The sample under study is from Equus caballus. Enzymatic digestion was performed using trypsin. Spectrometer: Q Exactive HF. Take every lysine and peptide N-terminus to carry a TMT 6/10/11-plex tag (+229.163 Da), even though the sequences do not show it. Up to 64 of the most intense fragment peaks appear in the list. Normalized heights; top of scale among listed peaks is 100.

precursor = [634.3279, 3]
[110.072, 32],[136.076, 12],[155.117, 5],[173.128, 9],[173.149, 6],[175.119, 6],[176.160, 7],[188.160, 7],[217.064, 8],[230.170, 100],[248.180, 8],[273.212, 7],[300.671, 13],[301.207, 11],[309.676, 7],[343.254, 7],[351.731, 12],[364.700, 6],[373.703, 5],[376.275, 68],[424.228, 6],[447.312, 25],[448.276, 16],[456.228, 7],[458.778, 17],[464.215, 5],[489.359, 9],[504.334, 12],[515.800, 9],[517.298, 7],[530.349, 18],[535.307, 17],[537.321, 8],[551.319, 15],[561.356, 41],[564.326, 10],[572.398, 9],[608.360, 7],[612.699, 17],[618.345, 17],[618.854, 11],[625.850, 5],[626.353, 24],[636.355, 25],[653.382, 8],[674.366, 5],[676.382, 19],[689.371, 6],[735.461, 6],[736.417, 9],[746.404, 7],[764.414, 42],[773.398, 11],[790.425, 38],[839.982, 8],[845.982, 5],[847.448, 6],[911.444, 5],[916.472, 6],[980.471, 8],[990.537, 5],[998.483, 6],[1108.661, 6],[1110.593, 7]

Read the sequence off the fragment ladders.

The neutral mass calculated from the precursor m/z 634.3279 and charge 3+ is 1899.962 Da.

y-ion ladder, read starting at the C-terminus, from H2O plus a proton (19.018):
y1 376.275: +357.257 = K(+229.16)
y2 504.334: +128.059 = Q
y3 561.356: +57.022 = G
y4 676.382: +115.026 = D
y5 790.425: +114.043 = N
y7 990.537: +200.112 = a gap that could be L/I + S, or T + V
Beyond the last y ion, up to the whole peptide (MH+): 910.43 = an unresolved gap

b ions, from the N-terminus, starting at a proton (1.007):
b1 301.207: +300.200 = A with the terminal +229.16
b2 448.276: +147.069 = F
b3 535.307: +87.031 = S
b4 636.355: +101.048 = T
b5 764.414: +128.059 = Q
b6 911.444: +147.030 = M(+15.99)
b7 998.483: +87.039 = S

From b 998.483, y 790.425 and the neutral mass: 113.07 = L/I

Sequence matched: AFSTQM[Oxidation]SINDGQK (theoretical mass 1899.977 Da). The mass differences alone cannot distinguish L from I.

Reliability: secure
Ion assignments: 230.170 is cleaved tag; 273.212 is a1; 301.207 is b1; 376.275 is y1; 448.276 is b2; 456.228 is y10^3; 464.215 is FSTQ internal; 504.334 is y2; 517.298 is b3-H2O; 535.307 is b3; 561.356 is y3; 608.360 is a4; 618.345 is b4-H2O; 636.355 is b4; 676.382 is y4; 736.417 is a5; 746.404 is b5-H2O; 764.414 is b5; 773.398 is y5-NH3; 790.425 is y5; 847.448 is b6-CH4SO; 911.444 is b6; 980.471 is b7-H2O; 990.537 is y7; 998.483 is b7